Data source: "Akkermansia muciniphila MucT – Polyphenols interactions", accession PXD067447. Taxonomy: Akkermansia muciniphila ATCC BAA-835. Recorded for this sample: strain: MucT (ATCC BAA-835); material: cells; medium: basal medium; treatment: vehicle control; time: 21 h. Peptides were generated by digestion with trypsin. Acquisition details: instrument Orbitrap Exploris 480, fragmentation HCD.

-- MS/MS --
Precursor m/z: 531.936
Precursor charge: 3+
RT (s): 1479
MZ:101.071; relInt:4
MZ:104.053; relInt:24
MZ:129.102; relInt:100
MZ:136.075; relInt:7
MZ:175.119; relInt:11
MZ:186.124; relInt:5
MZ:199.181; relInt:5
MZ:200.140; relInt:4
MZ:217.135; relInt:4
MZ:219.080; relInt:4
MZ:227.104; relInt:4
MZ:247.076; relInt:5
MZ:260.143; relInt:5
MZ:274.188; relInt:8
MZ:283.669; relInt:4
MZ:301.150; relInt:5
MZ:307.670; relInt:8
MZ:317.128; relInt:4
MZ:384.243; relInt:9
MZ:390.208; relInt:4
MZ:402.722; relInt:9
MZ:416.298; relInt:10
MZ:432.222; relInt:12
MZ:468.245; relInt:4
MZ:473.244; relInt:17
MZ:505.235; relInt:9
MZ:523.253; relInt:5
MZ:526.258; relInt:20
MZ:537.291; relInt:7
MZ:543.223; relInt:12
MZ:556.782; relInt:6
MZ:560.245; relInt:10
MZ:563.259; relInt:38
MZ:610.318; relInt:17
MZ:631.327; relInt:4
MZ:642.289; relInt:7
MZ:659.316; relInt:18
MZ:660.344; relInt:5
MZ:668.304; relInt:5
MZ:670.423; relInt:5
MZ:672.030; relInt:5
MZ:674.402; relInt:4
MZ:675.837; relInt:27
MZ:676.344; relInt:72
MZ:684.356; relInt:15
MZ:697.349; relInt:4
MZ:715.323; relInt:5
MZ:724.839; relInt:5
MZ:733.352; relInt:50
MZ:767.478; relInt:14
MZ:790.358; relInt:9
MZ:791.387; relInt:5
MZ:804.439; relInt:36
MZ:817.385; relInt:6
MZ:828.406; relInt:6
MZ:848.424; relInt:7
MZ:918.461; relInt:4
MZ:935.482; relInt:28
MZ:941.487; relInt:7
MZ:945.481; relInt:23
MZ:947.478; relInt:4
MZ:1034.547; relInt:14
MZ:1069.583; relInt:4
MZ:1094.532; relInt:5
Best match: KDMGQVMKLMQER
Confidence in the match: 0.99
Other contenders: none found
Mods: none
Theoretical neutral mass: 1592.7837 Da
Species: Akkermansia muciniphila
Precursor neutral mass: 1592.786 Da
Annotated peaks:
| m/z | ion |
|---|---|
| 101.071 | imm. Q |
| 104.053 | imm. M |
| 175.119 | y1 |
| 219.080 | int DM-CO |
| 227.104 | b2-NH3 |
| 247.076 | int DM |
| 260.143 | int MK |
| 317.128 | int MGQ |
| 402.722 | y6^2+ |
| 432.222 | y3 |
| 468.245 | y7^2+ |
| 526.258 | precursor-NH3^3+ |
| 543.223 | b5-NH3 |
| 560.245 | b5 |
| 563.259 | y4 |
| 610.318 | y10^2+ |
| 631.327 | a6 |
| 642.289 | b6-NH3 |
| 659.316 | b6 |
| 675.837 | y11^2+ |
| 676.344 | y5 |
| 724.839 | y12-NH3^2+ |
| 733.352 | y12^2+ |
| 790.358 | b7 |
| 804.439 | y6 |
| 918.461 | b8 |
| 935.482 | y7 |
| 1034.547 | y8 |